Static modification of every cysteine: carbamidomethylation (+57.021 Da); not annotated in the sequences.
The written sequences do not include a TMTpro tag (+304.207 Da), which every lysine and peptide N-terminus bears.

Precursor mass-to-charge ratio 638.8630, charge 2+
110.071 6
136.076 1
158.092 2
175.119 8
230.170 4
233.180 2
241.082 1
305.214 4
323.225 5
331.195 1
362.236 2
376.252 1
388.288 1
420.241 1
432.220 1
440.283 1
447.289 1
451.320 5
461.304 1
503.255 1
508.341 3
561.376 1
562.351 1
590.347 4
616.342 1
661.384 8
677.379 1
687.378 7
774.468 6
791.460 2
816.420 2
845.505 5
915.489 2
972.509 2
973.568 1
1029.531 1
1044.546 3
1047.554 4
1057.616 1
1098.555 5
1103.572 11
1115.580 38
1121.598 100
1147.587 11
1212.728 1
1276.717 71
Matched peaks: y1+ +R at 175.119 | y3+ +QE at 432.220 | y4+ +A at 503.255 | y5+ +L at 616.342 | y6+ +A at 687.378 | y7+ +E at 816.420 | y8+ +V at 915.489 | b1+ +G at 362.236 | b2+ +V at 461.304 | b3+ +E at 590.347 | b4+ +A at 661.384 | b5+ +L at 774.468 | b6+ +A at 845.505 | b7+ +Q at 973.568 | y1-NH3+ at 158.092 | a3+ at 562.351 | p+ at 1276.717 | cleaved tag at 305.214
Interpretation: GVEALAQER (almost certain)
Theoretical neutral mass: 1275.7108 Da | Precursor error: +0.5 ppm | Intensity explained: 37% | Backbone bonds with an ion: 8 of 8 | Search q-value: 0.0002 | Protein match: Fucose kinase (Fcsk, A0ABK0LNN2) | Neutral mass: 1275.711 Da | Order not shown by the fragments: none

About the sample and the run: Species of origin: Rattus norvegicus. Sample details: material: hippocampus; time: young adult (8 weeks old at start); tmt mix: ethanol gavage and water gavage rats; fraction: 16. Proteolysis: trypsin. Data were collected on Q Exactive HF.